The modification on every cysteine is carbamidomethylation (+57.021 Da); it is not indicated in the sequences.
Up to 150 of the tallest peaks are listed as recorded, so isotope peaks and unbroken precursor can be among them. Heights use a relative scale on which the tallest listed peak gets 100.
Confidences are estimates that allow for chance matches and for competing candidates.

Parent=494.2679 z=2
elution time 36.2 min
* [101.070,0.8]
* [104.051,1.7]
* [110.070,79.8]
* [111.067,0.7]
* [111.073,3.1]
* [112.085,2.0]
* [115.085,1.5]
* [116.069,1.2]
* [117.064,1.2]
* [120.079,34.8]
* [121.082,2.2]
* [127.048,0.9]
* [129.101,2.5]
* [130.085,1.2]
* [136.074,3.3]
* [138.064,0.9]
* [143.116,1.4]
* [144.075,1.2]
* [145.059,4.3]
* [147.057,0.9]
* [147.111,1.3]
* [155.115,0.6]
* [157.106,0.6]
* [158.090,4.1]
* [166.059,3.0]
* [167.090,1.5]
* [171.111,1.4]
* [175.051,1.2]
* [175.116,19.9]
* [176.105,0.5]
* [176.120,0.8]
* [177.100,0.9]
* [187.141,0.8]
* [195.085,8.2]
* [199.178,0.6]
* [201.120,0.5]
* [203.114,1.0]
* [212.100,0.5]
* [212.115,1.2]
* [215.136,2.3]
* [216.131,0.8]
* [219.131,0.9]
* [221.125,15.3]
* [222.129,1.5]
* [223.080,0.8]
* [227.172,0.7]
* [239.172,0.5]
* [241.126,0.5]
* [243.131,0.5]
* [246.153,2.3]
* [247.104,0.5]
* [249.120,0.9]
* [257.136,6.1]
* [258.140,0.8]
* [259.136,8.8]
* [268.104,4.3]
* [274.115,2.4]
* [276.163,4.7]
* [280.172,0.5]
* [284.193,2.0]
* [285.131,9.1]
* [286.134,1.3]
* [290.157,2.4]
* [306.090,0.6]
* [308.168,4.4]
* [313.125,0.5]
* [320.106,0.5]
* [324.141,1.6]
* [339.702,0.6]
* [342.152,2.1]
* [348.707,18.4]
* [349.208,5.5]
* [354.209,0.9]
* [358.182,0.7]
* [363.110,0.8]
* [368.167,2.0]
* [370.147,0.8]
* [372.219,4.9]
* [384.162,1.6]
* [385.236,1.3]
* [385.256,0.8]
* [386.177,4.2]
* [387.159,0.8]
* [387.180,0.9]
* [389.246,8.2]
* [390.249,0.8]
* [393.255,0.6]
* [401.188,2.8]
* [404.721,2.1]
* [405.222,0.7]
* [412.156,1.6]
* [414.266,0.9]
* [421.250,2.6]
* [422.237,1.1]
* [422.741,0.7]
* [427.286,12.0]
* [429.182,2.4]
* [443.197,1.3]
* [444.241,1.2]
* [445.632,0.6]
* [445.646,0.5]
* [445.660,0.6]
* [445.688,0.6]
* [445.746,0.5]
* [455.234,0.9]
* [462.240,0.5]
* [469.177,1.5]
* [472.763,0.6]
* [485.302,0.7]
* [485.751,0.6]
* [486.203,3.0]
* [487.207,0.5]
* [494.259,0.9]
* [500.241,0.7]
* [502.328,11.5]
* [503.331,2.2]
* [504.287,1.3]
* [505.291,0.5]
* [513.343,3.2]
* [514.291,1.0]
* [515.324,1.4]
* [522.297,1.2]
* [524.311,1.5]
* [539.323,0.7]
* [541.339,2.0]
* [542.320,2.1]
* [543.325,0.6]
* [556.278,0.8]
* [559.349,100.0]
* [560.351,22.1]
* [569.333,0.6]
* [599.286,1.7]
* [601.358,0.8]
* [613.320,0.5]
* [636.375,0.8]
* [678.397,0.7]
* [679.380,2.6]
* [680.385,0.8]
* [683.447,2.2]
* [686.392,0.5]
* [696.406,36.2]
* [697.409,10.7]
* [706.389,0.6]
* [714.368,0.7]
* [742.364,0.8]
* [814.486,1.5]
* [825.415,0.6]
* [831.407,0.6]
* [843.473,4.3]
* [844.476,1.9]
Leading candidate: [Carbamyl]-TFHGLLTR
How sure: 90%
Runners-up: n/a
Calculated monoisotopic mass: 986.5298 Da | Intensity explained: 79% | Bonds covered: 7 of 7 | From protein: Carabin (TBC1D10C, Q8IV04) | Residues whose order the peaks leave open: none
Peak assignments: 110.07 imm. H; 111.07 imm. H M+1; 112.09 imm. R-NH3; 117.06 a1; 120.08 imm. F; 121.08 imm. F M+1; 143.12 internal GL-CO; 145.06 b1; 157.11 y1-H2O; 158.09 y1-NH3; 167.09 internal HG-CO; 171.11 internal GL; 175.12 y1; 176.12 y1 M+1; 187.14 internal LT-CO; 195.09 internal HG; 199.18 internal LL-CO; 215.14 internal LT; 227.17 internal LL; 257.14 internal FH-CO; 258.14 internal FH-CO M+1; 259.14 y2-NH3; 274.12 b2-H2O; 276.16 y2; 284.19 internal GLL; 285.13 internal FH; 286.13 internal FH M+1; 308.17 internal HGL; 339.70 y6-H2O++; 342.15 internal FHG; 348.71 y6++; 349.21 y6++ M+1; 372.22 y3-NH3; 385.24 internal GLLT; 389.25 y3; 390.25 y3 M+1; 401.19 a3; 421.25 internal HGLL; 422.24 y7++; 422.74 y7++ M+1; 429.18 b3; 455.23 internal FHGL; 485.30 y4-NH3; 485.75 prec-NH3++; 486.20 b4; 487.21 b4 M+1; 502.33 y4; 503.33 y4 M+1; 541.34 y5-H2O; 542.32 y5-NH3; 543.33 y5-NH3 M+1; 559.35 y5; 560.35 y5 M+1; 599.29 b5; 678.40 y6-H2O; 679.38 y6-NH3; 680.39 y6-NH3 M+1; 696.41 y6; 697.41 y6 M+1; 843.47 y7; 844.48 y7 M+1

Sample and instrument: Species of origin: Homo sapiens. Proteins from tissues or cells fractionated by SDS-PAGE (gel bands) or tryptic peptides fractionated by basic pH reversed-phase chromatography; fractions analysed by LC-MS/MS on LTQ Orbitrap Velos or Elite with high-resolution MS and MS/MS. Proteolysis: trypsin. The technique used to fragment the peptides was HCD.